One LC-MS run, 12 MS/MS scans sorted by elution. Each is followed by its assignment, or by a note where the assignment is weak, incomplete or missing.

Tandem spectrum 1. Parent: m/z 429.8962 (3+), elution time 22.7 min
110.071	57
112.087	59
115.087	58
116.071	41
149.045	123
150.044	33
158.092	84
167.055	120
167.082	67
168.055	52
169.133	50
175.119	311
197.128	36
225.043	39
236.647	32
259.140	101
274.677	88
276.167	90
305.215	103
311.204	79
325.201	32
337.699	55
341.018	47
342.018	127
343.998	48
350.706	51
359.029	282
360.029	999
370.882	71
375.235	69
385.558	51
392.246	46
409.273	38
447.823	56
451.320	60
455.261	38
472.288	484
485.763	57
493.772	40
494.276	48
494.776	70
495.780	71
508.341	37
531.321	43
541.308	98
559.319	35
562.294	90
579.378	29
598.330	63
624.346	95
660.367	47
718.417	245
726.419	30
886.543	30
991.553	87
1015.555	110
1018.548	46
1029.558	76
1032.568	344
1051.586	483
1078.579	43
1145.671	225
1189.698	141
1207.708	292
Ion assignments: 175.119 y1 +R, 276.167 y2 +T, 375.235 y3 +V, 472.288 y4 +P, 236.647 y4 2+, 392.246 b1 +[TMTpro]-S, 274.677 b2 2+ +R, 325.201 b3 2+ +T, 158.092 y1-NH3, 259.140 y2-NH3, 455.261 y4-NH3, 541.308 y5-H3PO4, 531.321 b2-NH3, 718.417 b4-H3PO4, 112.087 imm R-NH3, 305.215 whole tag
Call: [TMTpro]-SRTS[Phospho]PVTR
Certainty: probable, 95%

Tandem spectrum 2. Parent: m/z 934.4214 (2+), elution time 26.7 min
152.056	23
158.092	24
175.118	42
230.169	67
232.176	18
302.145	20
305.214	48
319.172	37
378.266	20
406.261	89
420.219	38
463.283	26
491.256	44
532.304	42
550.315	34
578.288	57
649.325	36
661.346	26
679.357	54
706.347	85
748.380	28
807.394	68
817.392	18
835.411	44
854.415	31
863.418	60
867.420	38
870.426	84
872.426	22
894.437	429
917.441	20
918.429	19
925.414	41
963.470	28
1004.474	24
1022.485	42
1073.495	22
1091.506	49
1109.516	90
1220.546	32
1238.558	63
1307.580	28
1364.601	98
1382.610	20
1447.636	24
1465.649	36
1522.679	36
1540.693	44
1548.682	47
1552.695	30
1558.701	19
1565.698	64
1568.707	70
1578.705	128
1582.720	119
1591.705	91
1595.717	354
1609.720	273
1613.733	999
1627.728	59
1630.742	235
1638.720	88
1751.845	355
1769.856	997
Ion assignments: 175.118 y1 +R, 319.172 y3 +SG, 420.219 y4 +T, 491.256 y5 +A, 578.288 y6 +S, 649.325 y7 +A, 706.347 y8 +G, 807.394 y9 +T, 1022.485 y11 +SQ, 406.261 b1 +[TMTpro]-T, 463.283 b2 +G, 550.315 b3 +S, 679.357 b4 +E, 158.092 y1-NH3, 302.145 y3-NH3, 917.441 y10-H2O, 918.429 y10-NH3, 1004.474 y11-H2O, 1091.506 y12-H3PO4, 1220.546 y13-H3PO4, 1307.580 y14-H3PO4, 1364.601 y15-H3PO4, 532.304 b3-H2O, 661.346 b4-H2O, 748.380 b5-H3PO4, 835.411 b6-H3PO4, 963.470 b7-H3PO4, 378.266 a1, 925.414 p-H2O 2+, 305.214 whole tag
Call: [TMTpro]-TGSES[Phospho]SQTGASATSGR
Certainty: possible, 50%
Next best: [TMTpro]-TGS[Phospho]ESSQTGASATSGR (possible, 45%)

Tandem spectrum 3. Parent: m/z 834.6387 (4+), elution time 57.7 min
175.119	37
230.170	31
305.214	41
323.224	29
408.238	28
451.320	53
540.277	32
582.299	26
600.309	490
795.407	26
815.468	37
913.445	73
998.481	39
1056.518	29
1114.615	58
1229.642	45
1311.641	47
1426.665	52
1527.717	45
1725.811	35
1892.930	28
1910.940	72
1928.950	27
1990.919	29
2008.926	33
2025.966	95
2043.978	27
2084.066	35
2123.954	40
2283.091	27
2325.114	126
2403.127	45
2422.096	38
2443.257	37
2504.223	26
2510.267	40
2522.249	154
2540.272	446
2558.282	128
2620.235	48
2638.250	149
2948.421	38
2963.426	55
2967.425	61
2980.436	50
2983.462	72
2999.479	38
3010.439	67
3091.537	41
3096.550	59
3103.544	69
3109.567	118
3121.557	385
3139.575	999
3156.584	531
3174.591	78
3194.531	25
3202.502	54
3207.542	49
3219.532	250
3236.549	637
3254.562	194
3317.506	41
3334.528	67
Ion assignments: 175.119 y1 +R, 600.309 y6, 2008.926 y19, 2123.954 y20 +D, 913.445 b5, 582.299 y6-H2O, 1056.518 y11-H3PO4, 1527.717 y16-H3PO4, 1910.940 y19-H3PO4, 1990.919 y19-H2O, 2025.966 y20-H3PO4, 2325.114 y23-H3PO4, 815.468 b5-H3PO4, 408.238 b5-H3PO4 2+, 540.277 b7-H2O 2+, 1114.615 b8-H3PO4, 1229.642 b9-H3PO4, 2084.066 b17-H3PO4, 2638.250 b22-H3PO4, 305.214 whole tag
Call: [TMTpro]-ARS[Phospho]VDALDDINRPGSTESGRSS[Phospho]PPSSGR
Certainty: likely, 75%
Next best: [TMTpro]-ARS[Phospho]VDALDDINRPGSTESGRS[Phospho]SPPSSGR (unlikely, 5%); [TMTpro]-ARS[Phospho]VDALDDINRPGSTES[Phospho]GRSSPPSSGR (unlikely, 5%)

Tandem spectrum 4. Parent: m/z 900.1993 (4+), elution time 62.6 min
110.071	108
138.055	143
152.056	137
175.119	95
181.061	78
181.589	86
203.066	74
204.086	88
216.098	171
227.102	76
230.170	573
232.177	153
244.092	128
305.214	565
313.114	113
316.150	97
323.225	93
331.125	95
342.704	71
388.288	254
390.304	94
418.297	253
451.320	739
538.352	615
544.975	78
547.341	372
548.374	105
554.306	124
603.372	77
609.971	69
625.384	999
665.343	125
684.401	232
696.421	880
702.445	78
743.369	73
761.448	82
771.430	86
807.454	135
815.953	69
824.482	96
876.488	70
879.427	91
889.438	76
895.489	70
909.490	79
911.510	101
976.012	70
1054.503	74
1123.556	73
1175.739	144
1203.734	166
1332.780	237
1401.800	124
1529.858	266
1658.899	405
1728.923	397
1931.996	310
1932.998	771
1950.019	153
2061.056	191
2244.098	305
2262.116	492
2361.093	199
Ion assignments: 451.320 y1 +K[TMTpro], 538.352 y2 +S, 625.384 y3 +S, 696.421 y4 +A, 824.482 y5 +Q, 911.510 y6 +S, 418.297 b1 +[TMTpro]-L, 547.341 b2 +E, 684.401 b3 +H, 342.704 b3 2+, 771.430 b4 +S, 1203.734 b5 +K[TMTpro], 1332.780 b6 +E, 807.454 y5-NH3, 1401.800 b7-H3PO4, 1529.858 b8-H3PO4, 1658.899 b9-H3PO4, 1931.996 b12-H3PO4, 2262.116 b15-H3PO4, 390.304 a1, 1175.739 a5, 203.066 internal SD, 216.098 internal QS, 244.092 internal DQ, 313.114 internal DQS-H2O, 316.150 internal IDS, 331.125 internal DQS, 110.071 imm H, 305.214 whole tag
Call: [TMTpro]-LEHSK[TMTpro]ES[Phospho]QESADQSDVIDSQASSK[TMTpro]
Certainty: likely, 75%
Next best: [TMTpro]-LEHSK[TMTpro]ESQES[Phospho]ADQSDVIDSQASSK[TMTpro] (unlikely, 10%); [TMTpro]-LEHSK[TMTpro]ESQESADQS[Phospho]DVIDSQASSK[TMTpro] (unlikely, 10%)

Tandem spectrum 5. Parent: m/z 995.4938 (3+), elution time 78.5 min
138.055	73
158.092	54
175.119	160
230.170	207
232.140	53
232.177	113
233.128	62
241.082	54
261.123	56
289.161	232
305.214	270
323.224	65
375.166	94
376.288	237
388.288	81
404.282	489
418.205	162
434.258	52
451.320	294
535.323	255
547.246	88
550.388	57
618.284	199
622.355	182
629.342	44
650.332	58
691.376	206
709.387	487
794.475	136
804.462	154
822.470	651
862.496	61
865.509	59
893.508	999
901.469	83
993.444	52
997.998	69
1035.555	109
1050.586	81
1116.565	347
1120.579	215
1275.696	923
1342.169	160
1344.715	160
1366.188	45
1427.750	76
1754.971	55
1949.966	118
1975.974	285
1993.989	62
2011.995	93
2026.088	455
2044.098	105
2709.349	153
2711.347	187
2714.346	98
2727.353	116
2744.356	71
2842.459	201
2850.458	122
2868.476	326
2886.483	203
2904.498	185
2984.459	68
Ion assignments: 175.119 y1 +R, 232.140 y2 +G, 289.161 y3 +G, 418.205 y4 +E, 547.246 y5 +E, 618.284 y6 +A, 1050.586 y7 +K[TMTpro], 1275.696 y9 +PQ, 404.282 b1 +[TMTpro]-V, 535.323 b2 +M, 622.355 b3 +S, 709.387 b4 +S, 822.470 b5 +L, 893.508 b6 +A, 158.092 y1-NH3, 629.342 y9-H2O 2+, 1344.715 y10-H3PO4, 1993.989 y16-H3PO4, 691.376 b4-H2O, 804.462 b5-H2O, 376.288 a1, 794.475 a5, 865.509 a6, 2984.459 p, 233.128 internal PY-CO, 261.123 internal PY, 375.166 internal PYN, 305.214 whole tag
Call: [TMTpro]-VMSSLAPYNSSTS[Phospho]PQK[TMTpro]AEEGGR
Certainty: probable, 95%

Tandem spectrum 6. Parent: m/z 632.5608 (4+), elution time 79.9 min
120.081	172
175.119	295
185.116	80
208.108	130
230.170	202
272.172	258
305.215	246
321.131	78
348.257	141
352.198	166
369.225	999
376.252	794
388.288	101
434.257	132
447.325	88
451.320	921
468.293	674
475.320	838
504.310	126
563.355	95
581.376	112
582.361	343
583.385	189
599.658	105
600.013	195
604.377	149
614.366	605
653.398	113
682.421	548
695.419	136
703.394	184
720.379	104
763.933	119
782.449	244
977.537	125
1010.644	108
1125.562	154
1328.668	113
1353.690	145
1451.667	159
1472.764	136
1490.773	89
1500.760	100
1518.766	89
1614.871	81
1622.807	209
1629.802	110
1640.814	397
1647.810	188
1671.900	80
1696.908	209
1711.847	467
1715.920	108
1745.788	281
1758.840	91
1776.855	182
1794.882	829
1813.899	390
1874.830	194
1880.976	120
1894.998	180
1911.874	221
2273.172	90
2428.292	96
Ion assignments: 451.320 y1 +K[TMTpro], 582.361 y2 +M, 653.398 y3 +A, 1629.802 y11, 434.257 b1 +[TMTpro]-E, 1125.562 b7, 1745.788 b12, 1874.830 b13 +E, 703.394 b4-H3PO4, 1451.667 b10-H2O, 1518.766 b11-H3PO4, 1647.810 b12-H3PO4, 1776.855 b13-H3PO4, 120.081 imm F, 305.215 whole tag
Call: [TMTpro]-EISS[Phospho]PARPC[Carbamidomethyl]SFEEAMK[TMTpro]
Certainty: possible, 55%
Next best: [TMTpro]-EIS[Phospho]SPARPC[Carbamidomethyl]SFEEAMK[TMTpro] (possible, 40%)

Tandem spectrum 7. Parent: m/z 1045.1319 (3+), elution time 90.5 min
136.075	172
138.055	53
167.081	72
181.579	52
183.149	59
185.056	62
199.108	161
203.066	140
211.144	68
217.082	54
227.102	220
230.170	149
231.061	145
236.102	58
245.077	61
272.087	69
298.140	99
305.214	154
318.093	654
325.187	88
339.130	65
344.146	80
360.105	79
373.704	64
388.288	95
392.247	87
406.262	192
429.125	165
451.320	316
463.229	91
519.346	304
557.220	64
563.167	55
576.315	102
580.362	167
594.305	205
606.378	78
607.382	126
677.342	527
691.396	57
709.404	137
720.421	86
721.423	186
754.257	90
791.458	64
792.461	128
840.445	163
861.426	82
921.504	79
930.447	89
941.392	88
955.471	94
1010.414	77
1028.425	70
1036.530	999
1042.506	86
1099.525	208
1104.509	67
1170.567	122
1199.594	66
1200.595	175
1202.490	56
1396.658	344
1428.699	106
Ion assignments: 451.320 y1 +K[TMTpro], 580.362 y2 +E, 709.404 y3 +E, 840.445 y4 +M, 955.471 y5 +D, 1042.506 y6 +S, 1099.525 y7 +G, 1170.567 y8 +A, 1396.658 y10 +PE, 392.247 b1 +[TMTpro]-S, 594.305 b3 +SD, 691.396 y3-H2O, 677.342 b4-H3PO4, 861.426 b6-H3PO4, 941.392 b6-H2O, 1028.425 b7-H2O, 1202.490 b9-H3PO4, 298.140 internal PEA, 325.187 internal PLN, 557.220 internal PEAGSD, 305.214 whole tag
Call: [TMTpro]-SSDT[Phospho]PSSSS[Phospho]PLNLPEAGSDMEEK[TMTpro]
Certainty: possible, 55%
Next best: [TMTpro]-SSDT[Phospho]PSS[Phospho]SSPLNLPEAGSDMEEK[TMTpro] (unlikely, 25%); [TMTpro]-SSDT[Phospho]PSSS[Phospho]SPLNLPEAGSDMEEK[TMTpro] (unlikely, 10%)

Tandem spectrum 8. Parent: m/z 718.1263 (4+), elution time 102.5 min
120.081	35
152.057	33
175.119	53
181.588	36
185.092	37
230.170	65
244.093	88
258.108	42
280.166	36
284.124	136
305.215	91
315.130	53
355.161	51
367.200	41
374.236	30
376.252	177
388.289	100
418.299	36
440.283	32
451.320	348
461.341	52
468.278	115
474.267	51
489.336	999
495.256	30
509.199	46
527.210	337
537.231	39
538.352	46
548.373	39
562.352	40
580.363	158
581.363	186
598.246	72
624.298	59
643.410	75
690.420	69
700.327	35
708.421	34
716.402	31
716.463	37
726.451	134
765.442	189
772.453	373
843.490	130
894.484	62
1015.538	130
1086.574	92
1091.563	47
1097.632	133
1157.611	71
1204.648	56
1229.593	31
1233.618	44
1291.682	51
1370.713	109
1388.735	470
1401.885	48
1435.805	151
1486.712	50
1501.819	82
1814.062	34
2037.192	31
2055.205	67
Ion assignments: 451.320 y1 +K[TMTpro], 580.363 y2 +E, 708.421 y3 +Q, 765.442 y4 +G, 894.484 y5 +E, 1486.712 y10, 376.252 b1 +[TMTpro]-A, 489.336 b2 +I, 643.410 b4 +PG, 772.453 b5 +E, 843.490 b6 +A, 1015.538 b8 +GD, 1086.574 b9 +A, 1157.611 b10 +A, 562.352 y2-H2O, 1091.563 y7-H3PO4, 1204.648 y8-H3PO4, 1291.682 y9-H3PO4, 1388.735 y10-H3PO4, 1501.819 y11-H3PO4, 461.341 a2, 185.092 internal PS, 244.093 internal AGD, 258.108 internal QE, 284.124 internal PGE, 315.130 internal QEG, 355.161 internal PGEA, 527.210 internal PGEAGD, 305.215 whole tag
Call: [TMTpro]-AIPGEAGDAAILPSLS[Phospho]QEGQEK[TMTpro]
Certainty: probable, 95%

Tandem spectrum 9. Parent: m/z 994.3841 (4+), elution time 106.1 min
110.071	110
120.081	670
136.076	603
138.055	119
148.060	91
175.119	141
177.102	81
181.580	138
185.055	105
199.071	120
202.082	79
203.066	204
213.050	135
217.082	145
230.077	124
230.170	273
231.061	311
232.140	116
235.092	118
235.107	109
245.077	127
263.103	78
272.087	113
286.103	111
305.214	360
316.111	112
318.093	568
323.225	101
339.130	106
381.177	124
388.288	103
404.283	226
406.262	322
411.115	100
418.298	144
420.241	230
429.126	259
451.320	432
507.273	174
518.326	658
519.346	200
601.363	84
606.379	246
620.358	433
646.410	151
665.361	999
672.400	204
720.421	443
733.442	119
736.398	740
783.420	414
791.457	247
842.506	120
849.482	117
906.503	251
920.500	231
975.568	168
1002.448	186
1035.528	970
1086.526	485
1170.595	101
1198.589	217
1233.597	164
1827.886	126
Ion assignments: 148.060 y1 +E, 235.092 y2 +S, 404.283 b1 +[TMTpro]-V, 518.326 b2 +N, 665.361 b3 +M[Oxidation], 736.398 b4 +A, 849.482 b5 +L, 906.503 b6 +G, 217.082 y2-H2O, 601.363 b3-CH4SO, 672.400 b4-CH4SO, 842.506 b6-CH4SO, 110.071 imm H, 120.081 imm F, 305.214 whole tag
Call: [TMTpro]-VNM[Oxidation]ALGFS[Phospho]DFDLSEGDDDDHDGDDAENDVDNSE
Certainty: likely, 65%
Next best: [TMTpro]-VNM[Oxidation]ALGFSDFDLS[Phospho]EGDDDDHDGDDAENDVDNSE (unlikely, 15%); [TMTpro]-VNM[Oxidation]ALGFSDFDLSEGDDDDHDGDDAENDVDNS[Phospho]E (unlikely, 5%)

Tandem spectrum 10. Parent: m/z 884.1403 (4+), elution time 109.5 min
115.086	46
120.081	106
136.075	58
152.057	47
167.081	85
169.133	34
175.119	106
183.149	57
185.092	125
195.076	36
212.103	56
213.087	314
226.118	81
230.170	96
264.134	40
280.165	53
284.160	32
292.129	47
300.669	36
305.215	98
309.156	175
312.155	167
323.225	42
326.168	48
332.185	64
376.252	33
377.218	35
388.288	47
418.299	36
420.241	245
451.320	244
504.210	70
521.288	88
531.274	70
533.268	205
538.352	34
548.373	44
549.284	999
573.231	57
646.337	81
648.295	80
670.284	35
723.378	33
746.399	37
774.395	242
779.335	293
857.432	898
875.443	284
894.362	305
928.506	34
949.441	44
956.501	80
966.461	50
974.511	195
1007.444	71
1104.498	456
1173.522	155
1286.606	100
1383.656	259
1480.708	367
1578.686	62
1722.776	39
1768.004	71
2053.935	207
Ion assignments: 175.119 y1 +R, 533.268 y4 +TQE, 648.295 y5 +D, 779.335 y6 +M, 894.362 y7 +D, 1007.444 y8 +I, 1104.498 y9 +P, 1578.686 y13, 420.241 b1 +[TMTpro]-D, 549.284 b2 +E, 646.337 b3 +P, 774.395 b4 +Q, 875.443 b5 +T, 974.511 b6 +V, 1173.522 y10-H3PO4, 1286.606 y11-H3PO4, 1383.656 y12-H3PO4, 1480.708 y13-H3PO4, 531.274 b2-H2O, 857.432 b5-H2O, 956.501 b6-H2O, 521.288 a2, 746.399 a4, 167.081 internal PS-H2O, 185.092 internal PS, 213.087 internal PD, 226.118 internal PQ, 284.160 internal VPS, 292.129 internal SFG, 312.155 internal VPD, 504.210 internal PSFGD, 120.081 imm F, 305.215 whole tag
Call: [TMTpro]-DEPQTVPDVPSFGDS[Phospho]PPLS[Phospho]PIDMDTQER
Certainty: likely, 65%
Next best: [TMTpro]-DEPQTVPDVPS[Phospho]FGDSPPLS[Phospho]PIDMDTQER (unlikely, 30%)

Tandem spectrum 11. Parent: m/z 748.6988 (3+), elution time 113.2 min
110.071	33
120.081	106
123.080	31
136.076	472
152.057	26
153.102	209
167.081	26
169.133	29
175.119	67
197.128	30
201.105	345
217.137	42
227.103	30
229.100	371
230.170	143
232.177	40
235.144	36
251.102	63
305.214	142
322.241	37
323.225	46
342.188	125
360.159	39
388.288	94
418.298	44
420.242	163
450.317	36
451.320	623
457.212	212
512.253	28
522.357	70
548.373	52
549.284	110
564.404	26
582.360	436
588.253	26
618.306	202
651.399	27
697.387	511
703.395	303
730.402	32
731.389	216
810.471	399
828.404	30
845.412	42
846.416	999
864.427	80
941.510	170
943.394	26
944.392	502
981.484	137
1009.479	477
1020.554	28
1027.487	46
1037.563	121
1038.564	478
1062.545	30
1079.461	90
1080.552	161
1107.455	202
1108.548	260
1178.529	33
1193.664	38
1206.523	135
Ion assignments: 451.320 y1 +K[TMTpro], 582.360 y2 +M, 697.387 y3 +D, 810.471 y4 +L, 941.510 y5 +M, 1038.564 y6 +P, 420.242 b1 +[TMTpro]-D, 549.284 b2 +E, 944.392 b5 +S[Phospho]ID, 1107.455 b6 +Y, 1206.523 b7 +V, 1020.554 y6-H2O, 618.306 b3-H3PO4, 731.389 b4-H3PO4, 846.416 b5-H3PO4, 1009.479 b6-H3PO4, 1108.548 b7-H3PO4, 1079.461 a6, 1178.529 a7, 169.133 internal VP-CO, 197.128 internal VP, 201.105 internal PM-CO, 229.100 internal PM, 360.159 internal MLD, 457.212 internal PMLD, 588.253 internal PMLDM, 136.076 imm Y, 305.214 whole tag
Call: [TMTpro]-DES[Phospho]IDYVPMLDMK[TMTpro]
Certainty: confident, 99%

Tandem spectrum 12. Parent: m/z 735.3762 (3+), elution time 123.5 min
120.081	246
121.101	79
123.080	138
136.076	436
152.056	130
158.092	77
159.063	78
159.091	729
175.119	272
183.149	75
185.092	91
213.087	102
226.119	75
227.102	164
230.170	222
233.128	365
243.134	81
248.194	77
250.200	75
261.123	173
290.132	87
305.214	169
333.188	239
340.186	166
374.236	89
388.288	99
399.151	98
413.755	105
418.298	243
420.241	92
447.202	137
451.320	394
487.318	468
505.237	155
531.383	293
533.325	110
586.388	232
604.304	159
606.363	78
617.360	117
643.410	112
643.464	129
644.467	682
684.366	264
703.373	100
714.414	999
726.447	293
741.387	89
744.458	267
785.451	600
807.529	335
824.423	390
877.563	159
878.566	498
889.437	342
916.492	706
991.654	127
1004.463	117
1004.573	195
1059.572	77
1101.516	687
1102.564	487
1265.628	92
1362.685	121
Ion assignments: 175.119 y1 +R, 617.360 y5, 714.414 y6 +P, 785.451 y7 +A, 916.492 y8 +M, 1265.628 y10 +YW, 1362.685 y11 +P, 684.366 b3 +[TMTpro]-S[Phospho]LV, 741.387 b4 +G, 158.092 y1-NH3, 487.318 b2-H3PO4, 586.388 b3-H3PO4, 643.410 b4-H3PO4, 744.458 b5-H3PO4, 824.423 b5-H2O, 1004.573 b7-H3PO4, 1102.564 p 2+, 227.102 internal PE, 233.128 internal PY-CO, 243.134 internal EL, 261.123 internal PY, 340.186 internal PEL, 447.202 internal PYW, 136.076 imm Y, 159.091 imm W, 305.214 whole tag
Call: [TMTpro]-S[Phospho]LVGTPYWMAPELISR
Certainty: confident, 99%
Likely also present: [TMTpro]-LLIYAILPDGEVVGDSAR [z=3] - 333.188 y3, 505.237 y5, 531.383 b2, 604.304 y6, 644.467 b3, 703.373 y7, 807.529 b4, 878.566 b5, 889.437 y9, 991.654 b6, 1004.463 y10, 1101.516 y11

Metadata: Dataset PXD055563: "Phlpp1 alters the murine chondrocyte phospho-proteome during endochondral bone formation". The biological source of the sample is Mus musculus. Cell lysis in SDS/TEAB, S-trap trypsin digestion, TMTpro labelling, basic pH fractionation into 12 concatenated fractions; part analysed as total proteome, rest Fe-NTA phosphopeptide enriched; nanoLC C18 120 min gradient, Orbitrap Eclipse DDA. Recorded for this sample: material: chondrocytes; extract: phosphopeptide enriched (Fe-NTA); fraction: 05. Protease used: trypsin.